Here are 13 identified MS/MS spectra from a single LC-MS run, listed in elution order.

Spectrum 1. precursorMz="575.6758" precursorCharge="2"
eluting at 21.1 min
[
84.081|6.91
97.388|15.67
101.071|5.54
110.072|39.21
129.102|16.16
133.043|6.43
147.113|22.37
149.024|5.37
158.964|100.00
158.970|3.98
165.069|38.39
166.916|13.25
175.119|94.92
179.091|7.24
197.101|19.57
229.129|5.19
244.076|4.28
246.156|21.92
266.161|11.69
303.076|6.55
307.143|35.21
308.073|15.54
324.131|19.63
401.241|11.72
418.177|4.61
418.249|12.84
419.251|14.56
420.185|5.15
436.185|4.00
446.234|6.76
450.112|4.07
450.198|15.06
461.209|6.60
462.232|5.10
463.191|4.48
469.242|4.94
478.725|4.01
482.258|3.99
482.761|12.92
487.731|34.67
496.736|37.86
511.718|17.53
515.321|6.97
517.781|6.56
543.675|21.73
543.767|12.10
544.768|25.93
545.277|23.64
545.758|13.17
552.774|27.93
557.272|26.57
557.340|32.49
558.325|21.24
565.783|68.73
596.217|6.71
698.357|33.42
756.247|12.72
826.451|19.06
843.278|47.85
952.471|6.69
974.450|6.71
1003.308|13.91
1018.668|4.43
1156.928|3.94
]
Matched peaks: y1 +K (147.113), y2 +C(+57.02) (307.143), y3 +E (436.185), y4 +C(+57.02) (596.217), y5 +C(+57.02) (756.247), y6 +S (843.278), y7 +C(+57.02) (1003.308), b2 +M(+15.99)C(+57.02) (308.073), y1-H2O (129.102), y3-H2O (418.177), b2-CH4SO (244.076), precursor-CH4SO++ (543.675), immonium K-NH3 (84.081), immonium C(cam) (133.043)
Sequences that fit:
  M(+15.99)C(+57.02)SC(+57.02)C(+57.02)EC(+57.02)K (very likely)

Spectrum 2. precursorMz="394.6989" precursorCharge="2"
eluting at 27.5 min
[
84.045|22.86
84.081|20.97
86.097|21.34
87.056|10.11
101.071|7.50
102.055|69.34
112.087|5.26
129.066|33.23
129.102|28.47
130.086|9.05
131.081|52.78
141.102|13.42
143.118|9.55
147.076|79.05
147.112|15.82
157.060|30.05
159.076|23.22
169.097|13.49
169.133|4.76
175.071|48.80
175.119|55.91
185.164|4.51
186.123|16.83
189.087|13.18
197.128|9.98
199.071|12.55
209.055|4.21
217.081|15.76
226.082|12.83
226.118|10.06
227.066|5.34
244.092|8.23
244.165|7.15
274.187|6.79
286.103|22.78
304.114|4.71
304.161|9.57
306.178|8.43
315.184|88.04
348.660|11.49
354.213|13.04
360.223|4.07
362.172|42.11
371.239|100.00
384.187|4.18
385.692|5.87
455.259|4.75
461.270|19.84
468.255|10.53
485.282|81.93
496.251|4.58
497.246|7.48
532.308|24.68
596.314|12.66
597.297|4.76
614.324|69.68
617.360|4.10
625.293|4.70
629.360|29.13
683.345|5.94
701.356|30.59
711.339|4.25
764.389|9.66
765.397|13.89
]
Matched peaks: y1 +R (175.119), y2 +V (274.187), y3 +P (371.239), y4 +N (485.282), y5 +E (614.324), y6 +S (701.356), b2 +SS (175.071), b3 +E (304.114), y3-NH3 (354.213), y4-NH3 (468.255), y5-H2O (596.314), y5-NH3 (597.297), y6-H2O (683.345), b2-H2O (157.060), b3-H2O (286.103), a2 (147.076), precursor-H2O++ (385.692), internal-PV-CO (169.133), internal-SE-CO (189.087), internal-PV (197.128), internal-SE-H2O (199.071), internal-SE (217.081), internal-EN-H2O (226.082), internal-EN (244.092), immonium E-H2O (84.045), immonium N (87.056), immonium E (102.055), immonium R-NH3 (112.087)
Sequences that fit:
  SSENPVR (near certain)
Likely interfering peptide: SAPATGGVK (2+), giving y1 (147.112), b2 (159.076), y4 (360.223), y5 (461.270), y6 (532.308), y7 (629.360)

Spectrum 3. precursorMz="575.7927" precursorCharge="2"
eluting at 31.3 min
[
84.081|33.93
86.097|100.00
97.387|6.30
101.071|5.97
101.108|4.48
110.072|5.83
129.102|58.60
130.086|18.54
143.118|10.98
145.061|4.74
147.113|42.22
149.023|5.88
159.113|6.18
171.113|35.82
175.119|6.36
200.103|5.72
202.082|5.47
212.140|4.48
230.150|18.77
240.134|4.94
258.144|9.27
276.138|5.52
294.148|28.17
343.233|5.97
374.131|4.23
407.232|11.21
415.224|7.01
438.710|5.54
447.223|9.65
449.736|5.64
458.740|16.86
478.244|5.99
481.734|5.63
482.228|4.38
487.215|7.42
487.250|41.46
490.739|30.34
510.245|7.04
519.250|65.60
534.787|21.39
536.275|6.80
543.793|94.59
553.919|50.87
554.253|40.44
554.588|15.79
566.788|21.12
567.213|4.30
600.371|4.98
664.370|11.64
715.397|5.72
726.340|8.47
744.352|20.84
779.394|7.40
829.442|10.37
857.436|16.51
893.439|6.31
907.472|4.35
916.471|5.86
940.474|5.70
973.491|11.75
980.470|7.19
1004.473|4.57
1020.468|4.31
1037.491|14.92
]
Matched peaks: y1 +K (147.113), y2 +M(+15.99) (294.148), y3 +I (407.232), y4 +E (536.275), y5 +K (664.370), y6 +D (779.394), y7 +N (893.439), y7++ (447.223), y8 +S (980.470), y8++ (490.739), y9 +G (1037.491), y9++ (519.250), b2 +LG (171.113), b3 +S (258.144), b5 +ND (487.215), b7 +KE (744.352), b8 +I (857.436), b9 +M(+15.99) (1004.473), y1-H2O (129.102), y1-NH3 (130.086), y2-H2O (276.138), y3-CH4SO (343.233), y5-CH4SO (600.371), y6-CH4SO (715.397), y7-CH4SO++ (415.224), y7-NH3++ (438.710), y8-CH4SO (916.471), y8-CH4SO++ (458.740), y8-H2O++ (481.734), y8-NH3++ (482.228), y9-CH4SO (973.491), y9-NH3 (1020.468), y9-CH4SO++ (487.250), y9-H2O++ (510.245), b3-H2O (240.134), b7-H2O (726.340), b9-CH4SO (940.474), a2 (143.118), a3 (230.150), a8 (829.442), precursor-CH4SO++ (543.793), precursor-H2O++ (566.788), internal-GS (145.061), internal-SN (202.082), internal-GSND (374.131), immonium K-NH3 (84.081), immonium L/I (86.097), immonium K (101.108)
Sequences that fit:
  LGSNDKEIM(+15.99)K (near certain)

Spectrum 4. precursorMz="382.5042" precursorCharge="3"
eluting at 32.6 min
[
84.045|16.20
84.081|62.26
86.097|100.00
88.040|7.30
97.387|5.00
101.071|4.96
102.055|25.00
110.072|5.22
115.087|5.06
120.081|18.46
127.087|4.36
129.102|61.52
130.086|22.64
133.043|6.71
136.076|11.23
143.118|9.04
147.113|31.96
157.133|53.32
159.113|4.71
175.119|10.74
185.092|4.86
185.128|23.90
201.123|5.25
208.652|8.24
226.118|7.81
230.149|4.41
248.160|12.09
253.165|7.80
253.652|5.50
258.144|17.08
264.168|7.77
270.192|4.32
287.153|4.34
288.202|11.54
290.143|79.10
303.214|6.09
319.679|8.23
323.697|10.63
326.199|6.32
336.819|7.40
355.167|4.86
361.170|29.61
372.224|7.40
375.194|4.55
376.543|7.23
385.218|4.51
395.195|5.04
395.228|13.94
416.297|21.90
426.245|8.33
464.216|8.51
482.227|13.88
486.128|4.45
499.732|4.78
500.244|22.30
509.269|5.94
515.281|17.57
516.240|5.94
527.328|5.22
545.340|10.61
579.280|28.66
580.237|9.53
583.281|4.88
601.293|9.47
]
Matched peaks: y1 +K (147.113), y2 +T (248.160), y3 +F (395.228), y5++ +DK (319.679), y7++ +C(+57.02)E (464.216), y8++ +A (499.732), y1-H2O (129.102), y1-NH3 (130.086), y2-H2O (230.149), y4-NH3++ (253.652), y6-H2O++ (375.194), precursor-CH4SO+++ (361.170), immonium E-H2O (84.045), immonium K-NH3 (84.081), immonium D (88.040), immonium E (102.055), immonium F (120.081), immonium C(cam) (133.043)
Sequences that fit:
  M(+15.99)AC(+57.02)EDKFTK (very likely)
Likely interfering peptide: LRDDTELRK (3+), giving b2 (270.192), y2 (303.214), b3 (385.218), y3 (416.297), b4 (500.244), y4 (545.340), b5 (601.293)

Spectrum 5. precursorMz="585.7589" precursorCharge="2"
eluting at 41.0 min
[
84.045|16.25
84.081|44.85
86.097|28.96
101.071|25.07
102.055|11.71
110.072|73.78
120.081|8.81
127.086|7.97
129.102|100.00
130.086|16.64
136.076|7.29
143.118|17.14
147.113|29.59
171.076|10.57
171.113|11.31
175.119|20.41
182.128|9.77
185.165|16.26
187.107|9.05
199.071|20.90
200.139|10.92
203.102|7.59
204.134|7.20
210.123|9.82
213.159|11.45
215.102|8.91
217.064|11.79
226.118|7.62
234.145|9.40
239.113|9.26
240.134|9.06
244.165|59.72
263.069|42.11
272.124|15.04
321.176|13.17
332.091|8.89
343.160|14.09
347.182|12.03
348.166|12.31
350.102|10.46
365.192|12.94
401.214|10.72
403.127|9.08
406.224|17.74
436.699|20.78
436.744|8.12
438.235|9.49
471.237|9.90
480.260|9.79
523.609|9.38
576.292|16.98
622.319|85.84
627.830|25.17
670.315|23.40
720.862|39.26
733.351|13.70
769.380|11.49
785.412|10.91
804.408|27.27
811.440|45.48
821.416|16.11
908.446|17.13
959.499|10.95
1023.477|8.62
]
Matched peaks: y1 +K (147.113), y4 +GSF (438.235), y6 +PS (622.319), y8 +AQ (821.416), y9 +S (908.446), y10 +D (1023.477), b2 +M(+15.99)D (263.069), b3 +S (350.102), y1-H2O (129.102), y1-NH3 (130.086), y7-NH3 (733.351), b2-CH4SO (199.071), b3-H2O (332.091), b4-H2O (403.127), immonium Q-NH3 (84.045), immonium K-NH3 (84.081), immonium Q (101.071), immonium F (120.081)
Sequences that fit:
  M(+15.99)DSAQPSGSFK (near certain)

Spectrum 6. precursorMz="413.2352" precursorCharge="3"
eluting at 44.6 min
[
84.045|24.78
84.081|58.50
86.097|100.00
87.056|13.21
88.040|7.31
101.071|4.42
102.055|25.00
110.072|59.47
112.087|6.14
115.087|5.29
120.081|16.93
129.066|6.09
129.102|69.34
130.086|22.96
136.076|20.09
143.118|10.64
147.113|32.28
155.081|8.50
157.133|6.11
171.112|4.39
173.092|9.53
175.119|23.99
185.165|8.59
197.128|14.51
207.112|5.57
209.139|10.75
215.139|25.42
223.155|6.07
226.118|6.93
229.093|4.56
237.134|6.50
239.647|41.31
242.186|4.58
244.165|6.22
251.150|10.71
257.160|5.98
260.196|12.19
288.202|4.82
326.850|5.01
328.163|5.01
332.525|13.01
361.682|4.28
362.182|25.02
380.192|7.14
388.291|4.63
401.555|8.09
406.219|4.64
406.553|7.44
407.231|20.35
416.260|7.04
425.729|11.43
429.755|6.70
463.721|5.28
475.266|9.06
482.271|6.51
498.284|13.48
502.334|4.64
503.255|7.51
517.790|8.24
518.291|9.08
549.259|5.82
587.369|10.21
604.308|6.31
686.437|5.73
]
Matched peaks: y1 +K (147.113), y2 +L (260.196), y3 +K (388.291), y4 +N (502.334), y7++ +LEN (429.755), y8++ +H (498.284), y8+++ (332.525), b3 +EIH (380.192), y1-H2O (129.102), y1-NH3 (130.086), y2-H2O (242.186), b3-H2O (362.182), b4-H2O (475.266), b5-H2O (604.308), a1 (102.055), a2 (215.139), precursor-H2O+++ (407.231), internal-IH-CO (223.155), internal-NN (229.093), internal-IH (251.150), immonium E-H2O (84.045), immonium K-NH3 (84.081), immonium L/I (86.097), immonium N (87.056), immonium H (110.072)
Sequences that fit:
  EIHLENNKLK (near certain)

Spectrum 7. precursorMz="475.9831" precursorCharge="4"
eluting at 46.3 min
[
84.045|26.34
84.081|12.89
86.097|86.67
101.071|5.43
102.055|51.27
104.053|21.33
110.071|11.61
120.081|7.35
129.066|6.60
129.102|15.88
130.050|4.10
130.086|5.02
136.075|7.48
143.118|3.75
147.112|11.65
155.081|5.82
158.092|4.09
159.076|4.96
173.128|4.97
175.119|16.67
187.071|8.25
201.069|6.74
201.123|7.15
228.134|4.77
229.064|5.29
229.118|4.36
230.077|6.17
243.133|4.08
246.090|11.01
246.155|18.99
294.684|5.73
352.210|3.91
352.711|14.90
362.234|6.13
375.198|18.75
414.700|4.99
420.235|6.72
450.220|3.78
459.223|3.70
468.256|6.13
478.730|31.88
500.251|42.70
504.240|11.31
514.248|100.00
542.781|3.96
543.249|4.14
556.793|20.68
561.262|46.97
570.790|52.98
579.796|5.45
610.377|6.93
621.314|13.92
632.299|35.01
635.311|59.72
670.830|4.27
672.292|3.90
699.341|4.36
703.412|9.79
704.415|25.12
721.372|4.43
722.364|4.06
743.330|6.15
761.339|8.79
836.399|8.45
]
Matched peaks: y1 +R (175.119), y2 +A (246.155), y3 +E (375.198), y4 +E (504.240), y5 +G (561.262), y6 +A (632.299), y7 +E (761.339), b6++ (414.700), b7++ +A (450.220), b8++ +G (478.730), b9++ +A (514.248), b10++ +L (570.790), b11++ +E (635.311), b12++ +A (670.830), y1-NH3 (158.092), y5-H2O (543.249), y7-H2O (743.330), internal-AG (129.066), internal-GE-CO (159.076), internal-GE (187.071), internal-LE (243.133), immonium E-H2O (84.045), immonium L/I (86.097), immonium Q (101.071), immonium E (102.055)
Sequences that fit:
  RRQEEEAGALEAGEEAR (near certain)

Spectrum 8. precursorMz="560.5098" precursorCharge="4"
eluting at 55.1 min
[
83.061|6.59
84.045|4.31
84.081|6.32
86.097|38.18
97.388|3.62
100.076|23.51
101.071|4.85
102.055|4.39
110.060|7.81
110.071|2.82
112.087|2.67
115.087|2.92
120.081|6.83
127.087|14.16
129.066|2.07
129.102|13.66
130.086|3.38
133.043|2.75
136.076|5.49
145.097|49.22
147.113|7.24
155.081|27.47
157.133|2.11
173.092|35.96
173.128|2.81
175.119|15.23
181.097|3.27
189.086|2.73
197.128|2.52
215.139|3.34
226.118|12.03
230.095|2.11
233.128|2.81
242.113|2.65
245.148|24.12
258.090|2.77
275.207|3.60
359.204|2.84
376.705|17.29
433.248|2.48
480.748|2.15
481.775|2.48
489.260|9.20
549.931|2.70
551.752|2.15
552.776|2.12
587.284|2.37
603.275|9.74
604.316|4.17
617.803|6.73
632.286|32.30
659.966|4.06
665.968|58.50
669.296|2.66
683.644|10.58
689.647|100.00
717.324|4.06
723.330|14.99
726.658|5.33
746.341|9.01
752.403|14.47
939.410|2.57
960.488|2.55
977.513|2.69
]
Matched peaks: y1 +R (175.119), y4++ +ASR (245.148), y5 +D (604.316), y6++ +I (359.204), y8 +PY (977.513), y8++ (489.260), y10++ +PC(+57.02) (617.803), y12++ +PC(+57.02) (746.341), y13+++ +R (549.931), y14+++ +C(+57.02) (603.275), y15+++ +S (632.286), y16+++ +T (665.968), y17+++ +A (689.647), y18+++ +T (723.330), b2 +AT (173.092), y5-NH3 (587.284), y8-NH3 (960.488), y8-NH3++ (480.748), y15-NH3++ (939.410), b2-H2O (155.081), b3-H2O (226.118), a2 (145.097), internal-TS (189.086), internal-PC(+57.02)-CO (230.095), internal-PC(+57.02) (258.090), immonium L/I (86.097), immonium R-NH3 (112.087), immonium C(cam) (133.043), immonium Y (136.076)
Sequences that fit:
  ATATSC(+57.02)RPC(+57.02)PC(+57.02)PYIDASRR (near certain)

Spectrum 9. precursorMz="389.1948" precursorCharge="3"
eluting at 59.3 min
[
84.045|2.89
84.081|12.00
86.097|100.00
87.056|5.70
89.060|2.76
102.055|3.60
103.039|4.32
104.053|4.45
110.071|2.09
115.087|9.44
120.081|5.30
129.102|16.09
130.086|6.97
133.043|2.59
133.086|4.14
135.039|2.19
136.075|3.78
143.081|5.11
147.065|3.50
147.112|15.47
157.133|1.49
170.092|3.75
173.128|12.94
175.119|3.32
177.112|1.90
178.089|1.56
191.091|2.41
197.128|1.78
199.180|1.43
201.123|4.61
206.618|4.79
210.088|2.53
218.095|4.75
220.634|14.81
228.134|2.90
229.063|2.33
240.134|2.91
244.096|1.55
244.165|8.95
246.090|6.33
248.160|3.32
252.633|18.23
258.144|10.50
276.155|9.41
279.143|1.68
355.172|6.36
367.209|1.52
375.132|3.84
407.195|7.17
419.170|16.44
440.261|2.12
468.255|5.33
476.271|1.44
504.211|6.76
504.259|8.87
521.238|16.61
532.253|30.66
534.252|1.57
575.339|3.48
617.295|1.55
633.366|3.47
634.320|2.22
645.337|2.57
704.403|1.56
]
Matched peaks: y1 +K (147.112), y2 +E (276.155), y3 +M (407.195), y4 +N (521.238), y5 +L (634.320), b3 +M(+15.99)RD (419.170), b3++ (210.088), b4 +I (532.253), b5 +L (645.337), y1-H2O (129.102), y1-NH3 (130.086), y2-H2O (258.144), y4-NH3 (504.211), y5-NH3 (617.295), b3-CH4SO (355.172), b4-CH4SO (468.255), a4 (504.259), internal-NM-CO (218.095), internal-LN (228.134), internal-NM (246.090), internal-NME (375.132), immonium E-H2O (84.045), immonium K-NH3 (84.081), immonium L/I (86.097), immonium N (87.056), immonium E (102.055), immonium M (104.053)
Sequences that fit:
  M(+15.99)RDILNMEK (near certain)

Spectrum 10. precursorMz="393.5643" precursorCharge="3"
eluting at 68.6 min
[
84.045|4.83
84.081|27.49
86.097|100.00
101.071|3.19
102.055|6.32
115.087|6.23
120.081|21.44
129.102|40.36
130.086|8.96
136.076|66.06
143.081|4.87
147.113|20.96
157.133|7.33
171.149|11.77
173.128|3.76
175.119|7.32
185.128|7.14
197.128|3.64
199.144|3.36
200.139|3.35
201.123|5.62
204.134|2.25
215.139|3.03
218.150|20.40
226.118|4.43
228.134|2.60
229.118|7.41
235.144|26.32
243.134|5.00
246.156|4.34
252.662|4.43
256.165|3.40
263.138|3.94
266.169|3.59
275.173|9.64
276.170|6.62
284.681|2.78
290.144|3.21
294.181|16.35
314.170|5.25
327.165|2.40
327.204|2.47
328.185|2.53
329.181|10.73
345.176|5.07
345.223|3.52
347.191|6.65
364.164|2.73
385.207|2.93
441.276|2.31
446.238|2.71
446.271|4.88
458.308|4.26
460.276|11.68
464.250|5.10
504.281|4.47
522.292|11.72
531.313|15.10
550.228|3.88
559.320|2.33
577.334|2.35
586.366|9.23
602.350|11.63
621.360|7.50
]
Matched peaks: y1 +K (147.113), y2 +A (218.150), y3 +E (347.191), y4 +L (460.276), y5 +A (531.313), y6 +A (602.350), b2 +FK (276.170), b4 +ST (464.250), b5 +I (577.334), y1-H2O (129.102), y1-NH3 (130.086), y2-H2O (200.139), y2-NH3 (201.123), y3-H2O (329.181), b4-H2O (446.238), b5-H2O (559.320), internal-IAA (256.165), internal-ALE (314.170), internal-AALE (385.207), immonium E-H2O (84.045), immonium K-NH3 (84.081), immonium L/I (86.097), immonium E (102.055), immonium F (120.081)
Sequences that fit:
  FKSTIAALEAK (near certain)

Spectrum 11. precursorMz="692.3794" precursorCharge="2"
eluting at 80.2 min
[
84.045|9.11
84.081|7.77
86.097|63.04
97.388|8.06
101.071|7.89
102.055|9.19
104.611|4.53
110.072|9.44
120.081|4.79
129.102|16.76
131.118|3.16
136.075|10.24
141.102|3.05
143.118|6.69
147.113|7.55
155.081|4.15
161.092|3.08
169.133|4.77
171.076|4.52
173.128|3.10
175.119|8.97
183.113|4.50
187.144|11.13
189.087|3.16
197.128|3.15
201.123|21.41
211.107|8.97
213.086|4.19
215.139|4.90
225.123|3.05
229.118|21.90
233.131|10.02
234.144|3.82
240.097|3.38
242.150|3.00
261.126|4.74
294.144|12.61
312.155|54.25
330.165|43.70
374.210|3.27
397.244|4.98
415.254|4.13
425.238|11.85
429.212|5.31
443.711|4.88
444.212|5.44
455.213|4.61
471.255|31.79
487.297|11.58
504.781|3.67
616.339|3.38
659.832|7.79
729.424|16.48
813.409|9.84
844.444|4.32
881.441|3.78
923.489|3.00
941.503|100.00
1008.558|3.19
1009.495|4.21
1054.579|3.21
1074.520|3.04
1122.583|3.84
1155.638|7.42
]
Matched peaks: y1 +K (147.113), y4 +PSR (487.297), y5 +E (616.339), y6 +L (729.424), y7 +D (844.444), y8 +P (941.503), y8++ (471.255), y9 +I (1054.579), y10 +T (1155.638), b2 +EV (229.118), b3 +T (330.165), y1-H2O (129.102), y8-H2O (923.489), b2-H2O (211.107), b3-H2O (312.155), b4-H2O (425.238), a1 (102.055), a2 (201.123), internal-TI-CO (187.144), internal-TI-H2O (197.128), internal-PD (213.086), internal-TI (215.139), internal-PDLE (455.213), immonium E-H2O (84.045), immonium K-NH3 (84.081), immonium L/I (86.097)
Sequences that fit:
  EVTIPDLEPSRK (near certain)

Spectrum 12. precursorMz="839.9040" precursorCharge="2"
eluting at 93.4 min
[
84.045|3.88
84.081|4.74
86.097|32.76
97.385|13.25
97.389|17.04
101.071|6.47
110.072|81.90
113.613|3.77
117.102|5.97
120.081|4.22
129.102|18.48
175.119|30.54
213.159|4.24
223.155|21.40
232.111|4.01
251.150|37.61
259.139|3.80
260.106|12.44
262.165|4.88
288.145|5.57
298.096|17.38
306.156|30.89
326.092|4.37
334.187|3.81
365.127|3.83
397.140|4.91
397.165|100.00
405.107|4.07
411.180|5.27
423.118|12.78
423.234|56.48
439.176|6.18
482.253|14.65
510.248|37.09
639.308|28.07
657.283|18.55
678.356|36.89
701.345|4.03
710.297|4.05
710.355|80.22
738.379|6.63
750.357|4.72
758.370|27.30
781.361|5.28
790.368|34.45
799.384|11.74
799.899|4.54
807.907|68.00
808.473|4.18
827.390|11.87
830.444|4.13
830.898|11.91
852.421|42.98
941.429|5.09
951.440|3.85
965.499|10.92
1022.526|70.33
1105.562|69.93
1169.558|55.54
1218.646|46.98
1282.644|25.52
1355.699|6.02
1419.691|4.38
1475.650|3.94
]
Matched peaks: y1 +R (175.119), y3 +FT (423.234), y5 +TD (639.308), y6 +V (738.379), y7 +N (852.421), y8 +I (965.499), y9 +G (1022.526), y10 +M(+15.99) (1169.558), y11 +L (1282.644), y12 +H (1419.691), y12++ (710.355), y13++ +C(+57.02) (790.368), b2 +VC(+57.02) (260.106), b3 +H (397.165), b4 +L (510.248), b5 +M(+15.99) (657.283), b7 +GI (827.390), b8 +N (941.429), y2-NH3 (259.139), y10-CH4SO (1105.562), y11-CH4SO (1218.646), y12-CH4SO (1355.699), y12-CH4SO++ (678.356), y12-H2O++ (701.345), y13-CH4SO++ (758.370), y13-H2O++ (781.361), a2 (232.111), a4 (482.253), precursor-CH4SO++ (807.907), precursor-H2O++ (830.898), internal-HL-CO (223.155), internal-HL (251.150), internal-C(+57.02)H (298.096), internal-C(+57.02)HL (411.180), immonium L/I (86.097), immonium H (110.072), immonium F (120.081)
Sequences that fit:
  VC(+57.02)HLM(+15.99)GINVTDFTR (near certain)

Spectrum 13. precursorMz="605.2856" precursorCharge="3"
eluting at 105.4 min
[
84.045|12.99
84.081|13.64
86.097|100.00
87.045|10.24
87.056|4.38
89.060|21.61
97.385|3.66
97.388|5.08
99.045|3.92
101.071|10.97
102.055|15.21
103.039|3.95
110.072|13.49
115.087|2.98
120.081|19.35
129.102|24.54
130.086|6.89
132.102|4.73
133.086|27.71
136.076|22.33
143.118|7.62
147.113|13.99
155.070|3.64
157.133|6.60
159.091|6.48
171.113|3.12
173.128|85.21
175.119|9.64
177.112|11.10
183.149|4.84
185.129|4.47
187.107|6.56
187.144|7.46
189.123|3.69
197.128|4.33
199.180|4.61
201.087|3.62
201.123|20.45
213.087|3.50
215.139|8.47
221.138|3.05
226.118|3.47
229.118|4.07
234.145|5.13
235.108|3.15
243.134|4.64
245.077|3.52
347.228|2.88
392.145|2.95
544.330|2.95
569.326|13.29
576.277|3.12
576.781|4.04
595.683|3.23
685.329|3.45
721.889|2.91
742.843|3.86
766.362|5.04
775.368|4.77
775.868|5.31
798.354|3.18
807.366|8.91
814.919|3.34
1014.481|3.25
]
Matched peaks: y1 +K (147.113), y2 +S (234.145), y3 +L (347.228), y9 (1014.481), y10++ +H (576.277), y12++ +FA (685.329), y13++ +D (742.843), y14++ +E (807.366), b2 +SI (201.123), y1-H2O (129.102), y1-NH3 (130.086), y14-CH4SO++ (775.368), y14-H2O++ (798.354), a2 (173.128), internal-AL-CO (157.133), internal-AL (185.129), internal-IE-CO (215.139), internal-SF (235.108), internal-IE (243.134), internal-ED (245.077), internal-EDF (392.145), immonium E-H2O (84.045), immonium K-NH3 (84.081), immonium L/I (86.097), immonium Q (101.071), immonium E (102.055), immonium H (110.072), immonium F (120.081), y10++ isotope (576.781), y14-CH4SO++ isotope (775.868)
Sequences that fit:
  SIEDFAHSSFQM(+15.99)ALSK (near certain)

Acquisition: Derived from Homo sapiens. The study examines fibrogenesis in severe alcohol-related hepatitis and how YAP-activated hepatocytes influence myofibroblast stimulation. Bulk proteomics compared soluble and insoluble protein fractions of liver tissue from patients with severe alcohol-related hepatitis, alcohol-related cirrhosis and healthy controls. Sample details: material: liver tissue; extract: insoluble fraction (RIPA pellet re-extraction). The sample was digested using trypsin. The peptide ions were fragmented by HCD; the mass spectrometer was Q Exactive Plus.